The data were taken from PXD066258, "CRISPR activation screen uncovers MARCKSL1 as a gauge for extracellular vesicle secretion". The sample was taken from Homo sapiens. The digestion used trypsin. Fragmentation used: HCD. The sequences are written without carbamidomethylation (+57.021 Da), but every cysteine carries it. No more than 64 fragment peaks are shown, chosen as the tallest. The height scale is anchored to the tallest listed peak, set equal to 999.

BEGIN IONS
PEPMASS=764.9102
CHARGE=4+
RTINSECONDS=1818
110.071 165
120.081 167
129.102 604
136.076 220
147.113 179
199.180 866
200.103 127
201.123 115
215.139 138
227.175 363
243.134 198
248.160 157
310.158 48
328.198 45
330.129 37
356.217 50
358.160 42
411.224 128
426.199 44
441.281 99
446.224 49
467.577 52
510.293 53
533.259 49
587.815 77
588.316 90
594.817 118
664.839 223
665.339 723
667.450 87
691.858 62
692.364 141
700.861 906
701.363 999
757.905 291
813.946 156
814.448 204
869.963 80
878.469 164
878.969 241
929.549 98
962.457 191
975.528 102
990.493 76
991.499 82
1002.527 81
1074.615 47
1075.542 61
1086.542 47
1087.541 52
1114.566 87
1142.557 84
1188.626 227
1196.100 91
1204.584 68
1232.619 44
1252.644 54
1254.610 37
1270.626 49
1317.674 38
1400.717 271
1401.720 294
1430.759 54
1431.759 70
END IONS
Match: IIAQKIYGADDIELLPEAQHKAEVYTK (prob. 90%)
Modified residues: none
Formula: C139H222N34O43
Monoisotopic mass: 3055.6230 Da
Backbone bonds with an ion: 12 of 26
Precursor neutral mass: 3055.612 Da
Residues whose order the peaks leave open: A3-I6, Y7-D11, P16-E17, A18-Q19, H20-E23
Fragment annotation:
110.071  immonium H
129.102  y1-H2O
136.076  immonium Y
147.113  y1
199.180  a2
200.103  int. AQ
215.139  int. IE-CO
227.175  b2
243.134  int. IE
248.160  y2
328.198  int. AQK
356.217  int. IEL
358.160  int. DIE
411.224  y3
426.199  int. PEAQ
441.281  int. IAQK
467.577  y12(3+)
510.293  y4
587.815  y10(2+)
588.316  y10(2+) isotope
594.817  b11(2+)
667.450  b6
691.858  y12-H2O(2+)
692.364  y6-H2O
700.861  y12(2+)
701.363  y12(2+) isotope
813.946  y14(2+)
814.448  y14(2+) isotope
878.469  y15(2+)
878.969  y15(2+) isotope
975.528  y8
1188.626  b11
1400.717  y12
1401.720  y12 isotope
1430.759  b13
1431.759  b13 isotope